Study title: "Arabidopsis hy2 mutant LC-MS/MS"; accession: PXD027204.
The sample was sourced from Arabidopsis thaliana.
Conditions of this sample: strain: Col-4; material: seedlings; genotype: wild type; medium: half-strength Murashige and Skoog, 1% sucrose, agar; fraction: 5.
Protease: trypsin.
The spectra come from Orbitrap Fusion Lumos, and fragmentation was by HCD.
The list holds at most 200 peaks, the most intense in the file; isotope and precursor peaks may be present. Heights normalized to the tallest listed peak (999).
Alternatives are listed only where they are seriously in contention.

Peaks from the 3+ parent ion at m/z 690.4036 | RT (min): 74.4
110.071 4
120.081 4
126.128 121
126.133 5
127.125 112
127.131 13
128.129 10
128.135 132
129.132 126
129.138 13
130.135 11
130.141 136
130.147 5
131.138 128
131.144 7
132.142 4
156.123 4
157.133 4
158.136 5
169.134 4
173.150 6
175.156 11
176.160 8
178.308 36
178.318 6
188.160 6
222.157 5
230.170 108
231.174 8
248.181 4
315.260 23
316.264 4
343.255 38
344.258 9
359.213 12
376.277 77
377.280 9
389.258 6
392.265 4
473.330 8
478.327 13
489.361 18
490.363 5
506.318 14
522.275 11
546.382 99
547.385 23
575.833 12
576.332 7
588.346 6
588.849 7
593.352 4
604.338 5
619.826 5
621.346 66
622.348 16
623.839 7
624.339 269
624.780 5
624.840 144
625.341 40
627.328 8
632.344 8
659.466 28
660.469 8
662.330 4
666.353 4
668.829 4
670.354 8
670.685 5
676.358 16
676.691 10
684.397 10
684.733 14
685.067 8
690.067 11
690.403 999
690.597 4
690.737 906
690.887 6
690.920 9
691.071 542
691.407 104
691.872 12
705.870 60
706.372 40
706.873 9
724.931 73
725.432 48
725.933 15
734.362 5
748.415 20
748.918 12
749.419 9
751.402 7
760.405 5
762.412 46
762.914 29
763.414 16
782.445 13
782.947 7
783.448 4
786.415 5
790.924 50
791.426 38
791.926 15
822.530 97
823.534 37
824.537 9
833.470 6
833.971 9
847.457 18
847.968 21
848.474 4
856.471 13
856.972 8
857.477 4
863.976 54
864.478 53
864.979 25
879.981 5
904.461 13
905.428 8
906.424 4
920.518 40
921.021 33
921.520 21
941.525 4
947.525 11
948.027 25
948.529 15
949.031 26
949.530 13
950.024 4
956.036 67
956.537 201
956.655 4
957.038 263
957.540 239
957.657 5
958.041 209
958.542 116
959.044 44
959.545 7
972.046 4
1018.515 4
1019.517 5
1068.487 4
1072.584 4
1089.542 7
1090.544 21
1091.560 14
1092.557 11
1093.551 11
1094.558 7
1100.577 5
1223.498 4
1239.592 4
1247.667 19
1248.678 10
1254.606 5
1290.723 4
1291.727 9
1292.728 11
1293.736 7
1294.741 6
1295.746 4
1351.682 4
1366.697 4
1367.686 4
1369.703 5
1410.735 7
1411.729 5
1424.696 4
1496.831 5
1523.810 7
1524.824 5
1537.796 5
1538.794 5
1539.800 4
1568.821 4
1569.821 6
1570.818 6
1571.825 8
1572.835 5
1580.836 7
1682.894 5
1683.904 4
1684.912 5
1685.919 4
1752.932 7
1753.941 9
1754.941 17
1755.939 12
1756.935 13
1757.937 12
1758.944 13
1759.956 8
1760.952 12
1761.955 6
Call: [TMT6plex]-IYDK[TMT6plex]DGD[Dehydrated]YIGIK[TMT6plex]
Certainty: 80%
Not ruled out: [TMT6plex]-IYDK[TMT6plex]D[Dehydrated]GDYIGIK[TMT6plex] [5%]
The peaks do not settle the modification site.
Protein match: PLAT domain-containing protein 1 (PLAT1, O65660); Residues: 53-64; Observed mass: 2068.189 Da
What each peak is under the best match: 126.128 [reporter] | 126.133 [reporter] | 127.125 [reporter] | 127.131 [reporter] | 128.129 [reporter] | 128.135 [reporter] | 129.132 [reporter] | 129.138 [reporter] | 130.135 [reporter] | 130.141 [reporter] | 130.147 [reporter] | 131.138 [reporter] | 131.144 [reporter] | 132.142 [reporter 13C] | 230.170 [tag ion] | 231.174 [tag ion 13C] | 315.260 [a1] | 316.264 [a1 13C] | 343.255 [b1] | 344.258 [b1 13C] | 376.277 [y1] | 377.280 [y1 13C] | 478.327 [a2] | 489.361 [y2] | 490.363 [y2 13C] | 506.318 [b2] | 546.382 [y3] | 547.385 [y3 13C] | 575.833 [b6^2] | 576.332 [b6^2 13C] | 593.352 [a3] | 621.346 [b3] | 622.348 [b3 13C] | 624.339 [b7^2] | 624.840 [b7^2 13C] | 625.341 [b7^2 13C2] | 627.328 [int(K[TMT6plex]DGD[Dehydrated])] | 659.466 [y4] | 660.469 [y4 13C] | 684.397 [p-H2O^3] | 684.733 [p-NH3^3] | 685.067 [p-NH3^3 13C] | 690.403 [p^3] | 690.737 [p^3 13C] | 691.071 [p^3 13C2] | 691.407 [p^3 13C3] | 705.870 [b8^2] | 706.372 [b8^2 13C] | 706.873 [b8^2 13C2] | 724.931 [y9^2] | 725.432 [y9^2 13C] | 725.933 [y9^2 13C2] | 762.412 [b9^2] | 762.914 [b9^2 13C] | 763.414 [b9^2 13C2] | 782.445 [y10^2] | 782.947 [y10^2 13C] | 783.448 [y10^2 13C2] | 790.924 [b10^2] | 791.426 [b10^2 13C] | 791.926 [b10^2 13C2] | 822.530 [y5] | 823.534 [y5 13C] | 824.537 [y5 13C2] | 847.457 [b11^2] | 863.976 [y11^2] | 864.478 [y11^2 13C] | 864.979 [y11^2 13C2] | 1247.667 [b7] | 1248.678 [b7 13C] | 1410.735 [b8] | 1411.729 [b8 13C] | 1523.810 [b9] | 1524.824 [b9 13C] | 1580.836 [b10]